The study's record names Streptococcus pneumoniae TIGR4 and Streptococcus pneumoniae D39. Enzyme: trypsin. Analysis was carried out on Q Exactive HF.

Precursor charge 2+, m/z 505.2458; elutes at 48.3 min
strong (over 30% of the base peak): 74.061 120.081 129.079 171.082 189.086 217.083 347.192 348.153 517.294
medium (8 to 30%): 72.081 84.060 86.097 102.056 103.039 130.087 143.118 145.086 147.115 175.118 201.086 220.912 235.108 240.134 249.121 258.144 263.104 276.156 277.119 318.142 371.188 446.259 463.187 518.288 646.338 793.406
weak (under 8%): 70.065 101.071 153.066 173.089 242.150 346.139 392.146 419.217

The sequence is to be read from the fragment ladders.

Precursor (2+) at m/z 505.2458: neutral mass 1008.477 Da.

y ions read from the C-terminal end; the starting point is water plus a proton (19.018):
y1 147.115: +128.097 = K
y2 276.156: +129.041 = E
y3 347.192: +71.036 = A
y4 446.259: +99.067 = V
y5 517.294: +71.035 = A
y6 646.338: +129.044 = E
y7 793.406: +147.068 = F
Last y -> MH+ (whole peptide): 216.08 = a gap that may be D + T, or E + S (this step gives no order)

So far the sequence reads [216.08]FEAVAEK, with masses in place of the unread parts.

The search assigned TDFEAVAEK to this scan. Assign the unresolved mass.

Gap 216.08 -> TD (216.075)
Whole peptide: calculated 1008.476 Da, measured 1008.477.

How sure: very high
Peak labels:
147.115	y1
276.156	y2
347.192	y3
446.259	y4
517.294	y5
646.338	y6
793.406	y7
217.083	b2
130.087	y1-NH3
258.144	y2-H2O
346.139	b3-H2O
74.061	a1
189.086	a2
201.086	internal EA
235.108	internal DF-CO
242.150	internal AVA
249.121	internal FE-CO
263.104	internal DF
277.119	internal FE
348.153	internal FEA
392.146	internal DFE
72.081	imm(V)
102.056	imm(E)
120.081	imm(F)